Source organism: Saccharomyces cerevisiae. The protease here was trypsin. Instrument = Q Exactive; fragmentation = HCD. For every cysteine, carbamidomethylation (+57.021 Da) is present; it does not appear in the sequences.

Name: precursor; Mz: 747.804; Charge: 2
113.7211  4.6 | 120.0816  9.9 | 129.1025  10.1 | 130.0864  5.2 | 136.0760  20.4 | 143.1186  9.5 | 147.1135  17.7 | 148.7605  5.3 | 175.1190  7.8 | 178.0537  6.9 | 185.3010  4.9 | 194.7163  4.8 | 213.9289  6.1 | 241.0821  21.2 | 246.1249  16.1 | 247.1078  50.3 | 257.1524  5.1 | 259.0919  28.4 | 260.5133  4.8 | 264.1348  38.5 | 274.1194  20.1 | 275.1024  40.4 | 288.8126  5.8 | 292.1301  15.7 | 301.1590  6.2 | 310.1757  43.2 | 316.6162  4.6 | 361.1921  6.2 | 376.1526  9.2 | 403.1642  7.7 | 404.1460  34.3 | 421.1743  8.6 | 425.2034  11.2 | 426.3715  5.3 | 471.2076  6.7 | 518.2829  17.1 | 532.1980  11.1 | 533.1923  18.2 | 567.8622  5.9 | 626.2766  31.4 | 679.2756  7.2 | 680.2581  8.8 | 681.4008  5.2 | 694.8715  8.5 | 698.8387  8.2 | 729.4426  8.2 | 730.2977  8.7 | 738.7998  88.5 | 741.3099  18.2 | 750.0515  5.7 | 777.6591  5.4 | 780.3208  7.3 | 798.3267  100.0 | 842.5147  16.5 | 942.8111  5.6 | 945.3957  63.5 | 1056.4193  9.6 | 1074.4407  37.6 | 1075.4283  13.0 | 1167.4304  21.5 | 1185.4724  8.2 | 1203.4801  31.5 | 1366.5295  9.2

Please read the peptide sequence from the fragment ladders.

The precursor at m/z 747.804, charge 2+, has a neutral mass of 1493.593 Da.

Take water plus a proton (19.018) as the start and read the y series from the C-terminus:
y1 147.1135: +128.0957 = K
y2 310.1757: +163.0622 = Y
y3 425.2034: +115.0277 = D
y5 626.2766: +201.0732 = a gap that could be N + S
y6 741.3099: +115.0333 = D
y7 798.3267: +57.0168 = G
y8 945.3957: +147.0690 = F
y9 1074.4407: +129.0450 = E
y10 1203.4801: +129.0394 = E
y11 1366.5295: +163.0494 = Y
Delta (MH+ - last y): 128.07 = Q

b ladder, read from the N-terminal end, beginning with a proton (1.007):
b2 292.1301: +291.1228 = a gap that could be Q + Y
b3 421.1743: +129.0442 = E

Partial sequence: QYEEFGD{201.0732}DYK.

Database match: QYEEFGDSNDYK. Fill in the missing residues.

The gap of 201.0732 is SN, calculated 201.075.
Its calculated mass is 1493.595 Da, and the precursor gives 1493.593.

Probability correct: 0.99
Peak labels: y7 798.3267, parent-H2O++ 738.7998, y8 945.3957, y2 310.1757, b2-NH3 275.1024, a2 264.1348, y9 1074.4407, b3-NH3 404.1460, y10 1203.4801, y5 626.2766, internal EE 259.0919, b10-H2O 1167.4304, internal EE-H2O 241.0821, Imm-Y 136.0760, b2-H2O 274.1194, b4-NH3 533.1923, y6 741.3099, y1 147.1135, b2 292.1301, y3 425.2034, b4-H2O 532.1980, y1-H2O 129.1025, Imm-F 120.0816, y9-H2O 1056.4193, y11 1366.5295, b5-NH3 680.2581, b3 421.1743, y10-H2O 1185.4724, b3-H2O 403.1642, y7-H2O 780.3208, b5-H2O 679.2756, y1-NH3 130.0864